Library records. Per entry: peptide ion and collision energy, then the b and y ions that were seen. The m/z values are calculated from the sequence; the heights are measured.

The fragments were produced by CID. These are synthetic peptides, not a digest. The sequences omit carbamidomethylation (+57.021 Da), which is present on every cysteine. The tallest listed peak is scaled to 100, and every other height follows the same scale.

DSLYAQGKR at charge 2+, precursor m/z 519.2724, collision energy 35
<peaks>
• (175.119,10%) "y1"
• (203.066,5%) "b2"
• (280.169,1%) "y5^2"
• (303.214,3%) "y2"
• (316.150,16%) "b3"
• (360.235,23%) "y3"
• (361.701,41%) "y6^2"
• (418.243,55%) "y7^2"
• (461.759,100%) "y8^2"
• (479.214,12%) "b4"
• (488.294,35%) "y4"
• (550.251,6%) "b5"
• (559.331,92%) "y5"
• (678.309,3%) "b6"
• (722.394,94%) "y6"
• (735.331,2%) "b7"
• (835.478,9%) "y7"
• (863.426,2%) "b8"
</peaks>

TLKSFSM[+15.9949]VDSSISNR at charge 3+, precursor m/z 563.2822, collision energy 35
<peaks>
• (175.119,5%) "y1"
• (215.139,24%) "b2"
• (289.162,15%) "y2"
• (332.175,7%) "y6^2"
• (343.234,7%) "b3"
• (376.194,100%) "y3"
• (389.688,2%) "y7^2"
• (406.205,17%) "b7^2"
• (430.266,10%) "b4"
• (439.222,12%) "y8^2"
• (455.739,32%) "b8^2"
• (489.278,51%) "y4"
• (512.740,10%) "y9^2"
• (513.252,98%) "b9^2"
• (556.768,68%) "b10^2"
• (576.310,32%) "y5"
• (577.334,15%) "b5"
• (600.284,29%) "b11^2"
• (629.790,10%) "y11^2"
• (656.826,61%) "b12^2"
• (663.342,73%) "y6"
• (664.366,39%) "b6"
• (673.306,10%) "y12^2"
• (700.342,37%) "b13^2"
• (737.354,98%) "y13^2"
• (757.364,10%) "b14^2"
• (778.369,51%) "y7"
• (793.896,15%) "y14^2"
• (811.402,32%) "b7"
• (877.437,7%) "y8"
• (910.470,12%) "b8"
• (1025.497,5%) "b9"
</peaks>

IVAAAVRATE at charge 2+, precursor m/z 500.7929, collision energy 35
<peaks>
• (148.060,3%) "y1"
• (213.160,30%) "b2"
• (249.108,5%) "y2"
• (284.197,12%) "b3"
• (320.145,4%) "y3"
• (341.224,1%) "b7^2"
• (355.234,12%) "b4"
• (376.742,2%) "b8^2"
• (394.717,7%) "y8^2"
• (426.271,24%) "b5"
• (427.266,44%) "b9^2"
• (444.251,4%) "y9^2"
• (476.246,18%) "y4"
• (525.340,10%) "b6"
• (575.315,30%) "y5"
• (646.352,29%) "y6"
• (681.441,10%) "b7"
• (717.389,21%) "y7"
• (752.478,13%) "b8"
• (788.426,100%) "y8"
• (853.525,23%) "b9"
• (887.495,2%) "y9"
</peaks>

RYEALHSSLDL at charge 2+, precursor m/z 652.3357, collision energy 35
<peaks>
• (247.129,1%) "y2"
• (360.213,1%) "y3"
• (385.701,7%) "b6^2"
• (429.217,10%) "b7^2"
• (449.214,4%) "b3"
• (472.733,13%) "b8^2"
• (520.251,24%) "b4"
• (529.275,6%) "b9^2"
• (534.277,3%) "y5"
• (574.285,1%) "y10^2"
• (586.788,100%) "b10^2"
• (633.336,15%) "b5"
• (671.336,6%) "y6"
• (770.394,21%) "b6"
• (784.420,1%) "y7"
• (855.457,2%) "y8"
• (857.426,6%) "b7"
• (944.458,2%) "b8"
• (1057.542,1%) "b9"
</peaks>

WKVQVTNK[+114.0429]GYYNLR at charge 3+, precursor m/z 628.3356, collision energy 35
<peaks>
• (288.203,3%) "y2"
• (315.182,5%) "b2"
• (402.246,8%) "y3"
• (414.250,7%) "b3"
• (428.737,1%) "b7^2"
• (514.270,18%) "y7^2"
• (542.309,6%) "b4"
• (549.806,19%) "b8^2"
• (565.309,24%) "y4"
• (571.291,19%) "y8^2"
• (578.317,9%) "b9^2"
• (621.815,9%) "y9^2"
• (641.377,7%) "b5"
• (659.849,9%) "b10^2"
• (671.349,12%) "y10^2"
• (728.373,16%) "y5"
• (735.378,4%) "y11^2"
• (741.380,7%) "b11^2"
• (742.425,6%) "b6"
• (785.394,100%) "y6"
• (798.402,2%) "b12^2"
• (848.960,5%) "y13^2"
• (854.944,4%) "b13^2"
• (856.468,4%) "b7"
• (1027.532,3%) "y7"
• (1141.575,1%) "y8"
• (1242.623,1%) "y9"
</peaks>